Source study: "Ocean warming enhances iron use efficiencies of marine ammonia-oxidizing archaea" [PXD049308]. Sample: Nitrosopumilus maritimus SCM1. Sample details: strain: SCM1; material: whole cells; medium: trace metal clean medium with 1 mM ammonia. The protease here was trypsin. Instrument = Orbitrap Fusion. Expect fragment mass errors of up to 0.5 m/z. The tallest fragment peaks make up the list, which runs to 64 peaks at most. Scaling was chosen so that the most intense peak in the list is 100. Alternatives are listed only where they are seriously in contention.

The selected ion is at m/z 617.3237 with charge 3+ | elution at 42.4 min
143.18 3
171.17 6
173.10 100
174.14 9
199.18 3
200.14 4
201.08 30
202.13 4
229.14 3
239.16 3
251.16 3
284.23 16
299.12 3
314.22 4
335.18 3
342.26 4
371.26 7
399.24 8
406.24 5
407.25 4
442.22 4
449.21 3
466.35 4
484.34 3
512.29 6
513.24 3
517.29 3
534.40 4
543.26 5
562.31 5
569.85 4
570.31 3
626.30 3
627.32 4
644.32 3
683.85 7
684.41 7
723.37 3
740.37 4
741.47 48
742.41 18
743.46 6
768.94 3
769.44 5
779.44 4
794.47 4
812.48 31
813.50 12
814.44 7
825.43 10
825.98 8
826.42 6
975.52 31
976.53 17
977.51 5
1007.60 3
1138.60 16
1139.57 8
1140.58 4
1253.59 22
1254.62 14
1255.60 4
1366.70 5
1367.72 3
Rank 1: TVLGLLDYYAPTHAGMK [99%]
Modifications: none; Chemical formula: C85H132N20O24S; Explained intensity: 72%; Cleavages seen: 13 of 16; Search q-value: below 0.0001; Protein match: Proton-translocating NADH-quinone oxidoreductase, chain L (Nmar_0285, A9A3Z7); Protein's organism: Nitrosopumilus maritimus; Measured neutral mass: 1848.949 Da; Residues the ladder does not order: T1-V2, G15-K17
Marked peaks: 173.10: a2, 201.08: b2, 314.22: b3, 335.18: y3, 371.26: b4, 406.24: y4, 466.35: b5-H2O, 484.34: b5, 543.26: y5, 569.85: y10++, 626.30: y6-H2O, 644.32: y6, 683.85: y12++, 723.37: y7-H2O, 740.37: y13++, 741.47: y7, 742.41: y7 isotope, 768.94: y14++, 794.47: y8-H2O, 812.48: y8, 813.50: y8 isotope, 825.43: y15++, 975.52: y9, 976.53: y9 isotope, 1138.60: y10, 1139.57: y10 isotope, 1253.59: y11, 1254.62: y11 isotope, 1366.70: y12, 1367.72: y12 isotope